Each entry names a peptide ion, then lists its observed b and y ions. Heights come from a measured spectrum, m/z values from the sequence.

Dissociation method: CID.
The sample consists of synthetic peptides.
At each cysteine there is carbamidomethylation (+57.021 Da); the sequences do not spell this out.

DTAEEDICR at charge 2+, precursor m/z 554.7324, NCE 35
175.119:10 y1;
217.082:17 b2;
288.119:8 b3;
335.150:49 y2;
346.655:1 y5++;
411.177:3 y6++;
417.162:37 b4;
446.695:47 y7++;
448.234:25 y3;
497.219:5 y8++;
546.204:42 b5;
563.261:60 y4;
661.231:18 b6;
692.303:100 y5;
774.315:26 b7;
821.346:89 y6;
892.383:87 y7;
934.346:20 b8

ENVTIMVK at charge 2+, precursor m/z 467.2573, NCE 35
147.113:5 y1;
244.093:3 b2;
246.181:9 y2;
296.180:1 y5++;
343.161:3 b3;
345.715:3 y6++;
377.222:100 y3;
402.736:1 y7++;
444.209:1 b4;
490.306:28 y4;
557.293:1 b5;
591.353:54 y5;
688.333:1 b6;
690.422:10 y6;
787.402:1 b7;
804.465:1 y7

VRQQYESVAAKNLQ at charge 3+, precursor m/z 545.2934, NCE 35
256.177:1 b2;
260.160:1 y2;
287.171:1 y5++;
322.690:7 y6++;
338.182:2 b5++;
372.224:5 y7++;
374.203:2 y3;
384.235:1 b3;
402.704:10 b6++;
415.740:9 y8++;
446.220:11 b7++;
480.261:2 y9++;
495.754:84 b8++;
502.298:21 y4;
531.272:100 b9++;
561.793:1 y10++;
566.791:15 b10++;
573.336:58 y5;
630.838:6 b11++;
644.373:86 y6;
675.357:3 b5;
687.860:12 b12++;
689.852:1 y12++;
743.441:7 y7;
744.402:89 b13++;
767.902:1 y13++;
804.400:6 b6;
830.473:7 y8;
891.432:6 b7;
959.516:1 y9;
990.500:7 b8;
1061.537:1 b9;
1132.575:1 b10

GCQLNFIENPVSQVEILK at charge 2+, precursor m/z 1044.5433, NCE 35
346.118:3 b3;
373.281:5 y3;
459.202:6 b4;
502.324:13 y4;
506.806:1 y9++;
573.245:5 b5;
601.392:10 y5;
628.348:1 y11++;
720.313:17 b6;
729.451:7 y6;
758.424:1 y13++;
815.446:6 y14++;
816.483:62 y7;
833.397:19 b7;
871.988:2 y15++;
915.551:9 y8;
936.017:3 y16++;
962.440:23 b8;
1012.604:97 y9;
1076.483:16 b9;
1126.647:90 y10;
1173.536:1 b10;
1255.689:100 y11;
1272.604:14 b11;
1359.636:4 b12;
1368.773:56 y12;
1487.695:4 b13;
1515.842:21 y13;
1586.763:8 b14;
1629.885:17 y14;
1715.806:6 b15;
1742.969:4 y15;
1828.890:8 b16;
1871.027:1 y16;
1941.974:5 b17

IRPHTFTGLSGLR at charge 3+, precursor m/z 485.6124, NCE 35
173.116:1 y3++;
175.119:6 y1;
184.126:1 b3++;
252.656:6 b4++;
270.192:13 b2;
273.174:3 y5++;
288.203:4 y2;
303.180:41 b5++;
345.224:23 y3;
352.208:5 y7++;
376.714:50 b6++;
425.743:6 y8++;
427.238:37 b7++;
432.257:53 y4;
455.748:26 b8++;
476.267:19 y9++;
504.304:40 b4;
512.290:20 b9++;
544.796:2 y10++;
545.341:19 y5;
555.806:15 b10++;
584.317:17 b11++;
593.322:11 y11++;
602.362:70 y6;
605.352:14 b5;
640.859:4 b12++;
671.373:18 y12++;
703.410:100 y7;
752.420:19 b6;
850.478:17 y8;
853.468:1 b7;
910.489:2 b8;
951.526:3 y9;
1023.573:1 b9;
1167.627:1 b11

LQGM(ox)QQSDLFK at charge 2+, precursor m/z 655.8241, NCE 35
242.150:16 b2;
294.181:8 y2;
299.171:3 b3;
369.195:1 y6++;
407.265:10 y3;
433.224:1 y7++;
446.207:4 b4;
506.742:1 y8++;
522.292:7 y4;
535.253:5 y9++;
574.265:3 b5;
599.282:16 y10++;
609.324:15 y5;
702.324:3 b6;
737.383:9 y6;
789.356:1 b7;
865.441:11 y7;
904.383:9 b8;
1012.477:5 y8;
1017.467:7 b9;
1069.498:100 y9;
1164.535:8 b10;
1197.557:1 y10